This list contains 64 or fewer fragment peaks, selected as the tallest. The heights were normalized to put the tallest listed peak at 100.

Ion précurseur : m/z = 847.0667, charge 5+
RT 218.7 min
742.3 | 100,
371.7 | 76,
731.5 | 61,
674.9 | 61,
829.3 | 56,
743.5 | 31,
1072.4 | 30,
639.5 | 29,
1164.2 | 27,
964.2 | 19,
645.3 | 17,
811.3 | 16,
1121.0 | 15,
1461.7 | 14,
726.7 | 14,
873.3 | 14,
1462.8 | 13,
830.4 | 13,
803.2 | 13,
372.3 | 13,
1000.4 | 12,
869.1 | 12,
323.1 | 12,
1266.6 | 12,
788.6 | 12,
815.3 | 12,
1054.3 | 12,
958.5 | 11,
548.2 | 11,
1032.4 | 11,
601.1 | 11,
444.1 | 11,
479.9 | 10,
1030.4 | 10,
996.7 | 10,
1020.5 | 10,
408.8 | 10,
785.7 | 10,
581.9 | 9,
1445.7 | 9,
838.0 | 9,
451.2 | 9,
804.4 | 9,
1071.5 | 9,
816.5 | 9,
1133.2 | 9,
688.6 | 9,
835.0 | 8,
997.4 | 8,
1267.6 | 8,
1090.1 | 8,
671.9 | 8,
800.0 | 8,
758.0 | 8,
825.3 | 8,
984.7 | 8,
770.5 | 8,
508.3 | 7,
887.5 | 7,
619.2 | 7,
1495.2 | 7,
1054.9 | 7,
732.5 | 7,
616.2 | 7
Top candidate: (tmtpro)-VVLAEAAGM(ox)DALPSSAFLLSNLLDAVVATAEEPPPK(tmtpro)
Assignment confidence: probable
PTMs: a TMTpro tag on the N-terminus, oxidation on M9 and a TMTpro tag on K36 | Calculated mass: 4230.2995 Da | Matched intensity: 49% | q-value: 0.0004 | Measured neutral mass: 4230.297 Da | Stretches of unproven order: V1-L3, A4-A6, M9-A11, P13-L18, L19-S20, N21-V26, A28-T29
Ion assignments: {"y4": 742.3, "y4 2+": 371.7, "b12 2+": 731.5, "b11 2+": 674.9, "y4 isotope": 743.5, "y3": 645.3, "b12": 1461.7, "b12 isotope": 1462.8, "y6": 1000.4, "y3 2+": 323.1, "b7": 958.5, "y2": 548.2, "b18 2+": 1032.4, "b7 2+": 479.9, "b26 2+": 1445.7, "y1": 451.2, "y7": 1071.5, "y10 2+": 671.9, "y16 2+": 984.7, "b8 2+": 508.3, "b6": 887.5, "b27 2+": 1495.2, "b3": 616.2}

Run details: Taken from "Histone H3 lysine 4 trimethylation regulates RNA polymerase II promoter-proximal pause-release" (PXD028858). The sample was taken from Mus musculus. Recorded for this sample: strain: E14 embryonic stem cells, DPY30-mAID; material: cells; extract: immunoprecipitate; mixed conditions: vehicle (DMSO) 0 h and auxin 8 h; anti-RNA polymerase II and IgG control pull-downs. Proteins were proteolysed with trypsin. Spectra were acquired by CID fragmentation; the instrument was Orbitrap Fusion Lumos. Low-resolution MS/MS; allow 0.5 m/z on fragment masses.